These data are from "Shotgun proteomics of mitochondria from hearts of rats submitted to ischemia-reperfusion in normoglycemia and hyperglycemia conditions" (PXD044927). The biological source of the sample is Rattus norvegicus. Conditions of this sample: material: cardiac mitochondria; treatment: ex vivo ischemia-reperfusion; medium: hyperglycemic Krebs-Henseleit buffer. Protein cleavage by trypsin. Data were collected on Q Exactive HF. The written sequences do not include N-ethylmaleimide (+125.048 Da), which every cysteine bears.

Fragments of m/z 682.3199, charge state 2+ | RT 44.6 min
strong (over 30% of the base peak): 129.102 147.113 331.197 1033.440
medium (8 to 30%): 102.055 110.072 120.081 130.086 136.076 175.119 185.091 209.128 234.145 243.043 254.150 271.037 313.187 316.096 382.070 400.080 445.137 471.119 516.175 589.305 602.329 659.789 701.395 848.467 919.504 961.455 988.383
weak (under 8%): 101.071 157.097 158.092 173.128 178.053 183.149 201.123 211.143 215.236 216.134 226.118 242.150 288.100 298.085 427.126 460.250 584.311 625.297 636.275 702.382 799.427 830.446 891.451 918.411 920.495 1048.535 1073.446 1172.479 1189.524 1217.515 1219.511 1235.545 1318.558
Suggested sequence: CSEAFVRDPSK
Posterior probability: 0.99
Molecular formula: C58H90N16O20S
Calculated mass: 1362.6238 Da
Precursor mass error: +1.1 ppm
Protein: Carnitine O-palmitoyltransferase 2, mitochondrial (Cpt2, P18886)
Position in protein: 512-522
Order not fixed by the main ion series: C1-S2
Labelled peaks: imm. E at 102.055; imm. F at 120.081; y1-H2O at 129.102; y1-NH3 at 130.086; y1 at 147.113; int. PS-CO at 157.097; int. PS at 185.091; y2-H2O at 216.134; y2 at 234.145; a2 at 288.100; b2-H2O at 298.085; y3-H2O at 313.187; b2 at 316.096; y3 at 331.197; b3-H2O at 427.126; b3 at 445.137; y8 2+ at 460.250; b4 at 516.175; y5-H2O at 584.311; y5 at 602.329; y6 at 701.395; y7-H2O at 830.446; y7 at 848.467; b7 at 918.411; y8 at 919.504; b8 at 1033.440; y9 at 1048.535; a10 at 1189.524; b10 at 1217.515